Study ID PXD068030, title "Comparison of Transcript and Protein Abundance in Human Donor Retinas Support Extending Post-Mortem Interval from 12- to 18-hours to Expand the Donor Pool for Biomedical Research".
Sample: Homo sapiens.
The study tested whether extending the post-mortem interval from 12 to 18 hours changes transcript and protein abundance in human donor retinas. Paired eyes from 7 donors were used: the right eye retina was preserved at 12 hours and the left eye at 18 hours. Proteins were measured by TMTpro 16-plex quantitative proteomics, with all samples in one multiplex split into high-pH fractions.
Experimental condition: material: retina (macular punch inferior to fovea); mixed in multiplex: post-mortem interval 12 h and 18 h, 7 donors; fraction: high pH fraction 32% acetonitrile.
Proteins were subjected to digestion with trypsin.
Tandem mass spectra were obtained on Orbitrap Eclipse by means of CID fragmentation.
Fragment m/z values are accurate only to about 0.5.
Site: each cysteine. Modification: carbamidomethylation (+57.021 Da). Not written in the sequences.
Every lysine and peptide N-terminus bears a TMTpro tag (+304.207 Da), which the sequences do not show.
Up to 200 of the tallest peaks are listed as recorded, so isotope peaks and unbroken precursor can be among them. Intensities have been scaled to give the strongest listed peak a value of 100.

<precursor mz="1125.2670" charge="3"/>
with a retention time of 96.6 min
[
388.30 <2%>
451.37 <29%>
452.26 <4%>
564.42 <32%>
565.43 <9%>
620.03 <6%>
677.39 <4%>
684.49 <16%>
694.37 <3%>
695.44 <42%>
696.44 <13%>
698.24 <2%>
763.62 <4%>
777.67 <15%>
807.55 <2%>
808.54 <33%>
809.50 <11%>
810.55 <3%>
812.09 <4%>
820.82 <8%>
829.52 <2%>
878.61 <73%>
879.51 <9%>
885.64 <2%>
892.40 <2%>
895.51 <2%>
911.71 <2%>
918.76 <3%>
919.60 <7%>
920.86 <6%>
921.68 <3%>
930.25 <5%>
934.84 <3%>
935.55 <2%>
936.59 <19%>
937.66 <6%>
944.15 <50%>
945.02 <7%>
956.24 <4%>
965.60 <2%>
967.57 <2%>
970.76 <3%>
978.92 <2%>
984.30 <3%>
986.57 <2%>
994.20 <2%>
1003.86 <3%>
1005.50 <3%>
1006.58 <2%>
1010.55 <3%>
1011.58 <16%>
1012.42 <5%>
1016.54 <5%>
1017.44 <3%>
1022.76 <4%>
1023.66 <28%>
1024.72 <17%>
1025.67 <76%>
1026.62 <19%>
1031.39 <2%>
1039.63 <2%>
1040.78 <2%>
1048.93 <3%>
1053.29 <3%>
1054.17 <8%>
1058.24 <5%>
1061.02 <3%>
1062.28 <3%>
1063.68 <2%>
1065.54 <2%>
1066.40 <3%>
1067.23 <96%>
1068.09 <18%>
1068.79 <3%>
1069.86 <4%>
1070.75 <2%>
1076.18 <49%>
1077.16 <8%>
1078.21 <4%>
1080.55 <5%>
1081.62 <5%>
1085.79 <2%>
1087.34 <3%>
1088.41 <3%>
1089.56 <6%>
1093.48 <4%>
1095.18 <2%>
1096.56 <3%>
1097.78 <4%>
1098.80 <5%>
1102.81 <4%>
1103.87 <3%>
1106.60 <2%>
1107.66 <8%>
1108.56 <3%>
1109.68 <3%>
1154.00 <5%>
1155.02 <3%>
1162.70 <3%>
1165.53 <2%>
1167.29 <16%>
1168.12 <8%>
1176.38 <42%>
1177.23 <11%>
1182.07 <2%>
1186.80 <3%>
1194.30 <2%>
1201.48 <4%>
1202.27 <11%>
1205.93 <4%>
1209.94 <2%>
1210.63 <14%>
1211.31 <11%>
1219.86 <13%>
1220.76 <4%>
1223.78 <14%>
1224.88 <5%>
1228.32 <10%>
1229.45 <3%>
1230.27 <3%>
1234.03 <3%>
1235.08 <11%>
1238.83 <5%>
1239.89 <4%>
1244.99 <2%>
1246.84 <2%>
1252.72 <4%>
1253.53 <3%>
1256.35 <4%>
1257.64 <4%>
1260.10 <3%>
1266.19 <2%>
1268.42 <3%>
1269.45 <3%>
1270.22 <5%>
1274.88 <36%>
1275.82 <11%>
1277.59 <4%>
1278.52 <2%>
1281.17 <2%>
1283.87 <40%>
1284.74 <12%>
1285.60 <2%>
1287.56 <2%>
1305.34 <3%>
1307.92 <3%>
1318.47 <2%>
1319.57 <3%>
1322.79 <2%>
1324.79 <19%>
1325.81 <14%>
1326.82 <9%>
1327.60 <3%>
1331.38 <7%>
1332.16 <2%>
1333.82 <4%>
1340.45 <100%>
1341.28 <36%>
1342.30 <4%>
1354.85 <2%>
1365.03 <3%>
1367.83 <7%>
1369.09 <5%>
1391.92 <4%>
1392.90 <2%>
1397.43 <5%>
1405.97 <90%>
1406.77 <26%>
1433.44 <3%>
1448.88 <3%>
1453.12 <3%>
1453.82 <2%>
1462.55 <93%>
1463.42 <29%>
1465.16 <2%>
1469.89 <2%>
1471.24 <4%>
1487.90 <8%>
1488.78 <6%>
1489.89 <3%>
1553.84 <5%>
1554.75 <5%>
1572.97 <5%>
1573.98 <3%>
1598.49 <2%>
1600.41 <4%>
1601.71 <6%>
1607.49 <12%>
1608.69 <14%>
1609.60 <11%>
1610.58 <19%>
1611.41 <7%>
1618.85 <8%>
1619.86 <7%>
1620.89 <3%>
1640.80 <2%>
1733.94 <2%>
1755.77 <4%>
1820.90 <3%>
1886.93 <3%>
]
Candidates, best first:
* GKSEVEEWSDMYTVTSQLMLK: firm, 99%
Formula: C131[13C]21H244N28[15N]6O46S2
Theoretical neutral mass: 3372.7767 Da
Precursor error: +0.7 ppm
Bonds covered: 15 of 20
From protein: Cell adhesion molecule 1 (CADM1, Q9BY67)
Position in protein: 188-208
Neutral mass: 3372.779 Da
Interpreted peaks:
ion	m/z
b18^2+	1340.45
b13-H2O^2+	1067.23
b20^2+	1462.55
b19^2+	1405.97
b12^2+	1025.67
b10^2+	878.61
b11^2+	944.15
b13^2+	1076.18
y3	695.44
b15^2+	1176.38
b17^2+	1283.87
b17-H2O^2+	1274.88
y4	808.54
y2	564.42
y1	451.37
y6	1023.66
y9	1324.79
y5	936.59
y6 13C	1024.72
b7^2+	684.49
b15-H2O^2+	1167.29
b8^2+	777.67
y9 13C	1325.81
b16-H2O^2+	1210.63
y8	1223.78
b16^2+	1219.86
y3 13C	696.44
y4 13C	809.50
y2 13C	565.43
y10	1487.90
y11	1618.85
y11 13C	1619.86
b7	1367.83
y5 13C	937.66
y10 13C	1488.78
b8 13C	1554.75
y8 13C	1224.88
b8	1553.84
b6	1238.83
y1 13C	452.26
b6 13C	1239.89
b11	1886.93
b4	1010.55
y13	1820.90
y12	1733.94
b9	1640.80